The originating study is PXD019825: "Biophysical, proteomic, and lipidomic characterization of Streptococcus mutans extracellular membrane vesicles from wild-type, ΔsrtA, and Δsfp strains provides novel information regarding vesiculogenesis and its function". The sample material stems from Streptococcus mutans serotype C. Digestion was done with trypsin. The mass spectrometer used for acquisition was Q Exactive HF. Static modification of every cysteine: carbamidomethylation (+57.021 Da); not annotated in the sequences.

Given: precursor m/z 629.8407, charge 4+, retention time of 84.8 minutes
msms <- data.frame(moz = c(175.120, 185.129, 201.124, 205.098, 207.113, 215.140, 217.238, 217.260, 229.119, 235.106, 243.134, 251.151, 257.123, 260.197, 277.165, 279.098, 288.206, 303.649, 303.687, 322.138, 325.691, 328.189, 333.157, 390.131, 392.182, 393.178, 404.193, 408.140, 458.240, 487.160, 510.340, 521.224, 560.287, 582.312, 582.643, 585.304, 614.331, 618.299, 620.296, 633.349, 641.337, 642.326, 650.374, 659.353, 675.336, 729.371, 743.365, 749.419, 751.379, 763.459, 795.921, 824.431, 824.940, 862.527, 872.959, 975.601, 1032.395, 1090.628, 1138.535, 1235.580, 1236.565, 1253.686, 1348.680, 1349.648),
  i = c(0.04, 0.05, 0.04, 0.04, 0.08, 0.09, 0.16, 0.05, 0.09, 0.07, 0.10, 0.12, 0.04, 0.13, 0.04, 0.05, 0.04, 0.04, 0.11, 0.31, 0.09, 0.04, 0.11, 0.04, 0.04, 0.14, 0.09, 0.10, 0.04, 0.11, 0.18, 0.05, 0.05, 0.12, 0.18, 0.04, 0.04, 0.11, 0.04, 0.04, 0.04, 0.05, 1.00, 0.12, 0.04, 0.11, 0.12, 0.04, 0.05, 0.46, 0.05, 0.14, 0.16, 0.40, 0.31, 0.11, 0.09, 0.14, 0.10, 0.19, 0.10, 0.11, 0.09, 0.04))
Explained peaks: 260.197: y2+ +LK; 510.340: y4+ +LH; 795.921: y14++; 824.431: y15++ +G; 872.959: y16++ +P; 582.312: y16+++; 205.098: b2+ +FG; 333.157: b3+ +Q; 404.193: b4+ +A; 659.353: b7+ +VVG; 585.304: b6-NH3+; 641.337: b7-H2O+; 642.326: b7-NH3+; 582.643: y16+++ 13C
Peptide: FGQAVVGLPGGCDLGPRPIDLHLK
Confidence: strong
Runners-up: none
Mods: only the fixed ones | Elemental formula: C113H182N32O31S | Theoretical neutral mass: 2515.3369 Da | Precursor error: -1.3 ppm | Matched intensity: 22% | Neutral mass: 2515.334 Da | Residues whose order the peaks leave open: F1-G2, V5-G7, G11-D20, L21-H22, L23-K24
Another precursor seems to contribute: TGYAIEYDIVLPHQLR, charge 3, m/z 630.00; its peaks: 175.120: y1+; 288.206: y2+; 322.138: b3+; 393.178: b4+; 650.374: y5+; 763.459: y6+; 862.527: y7+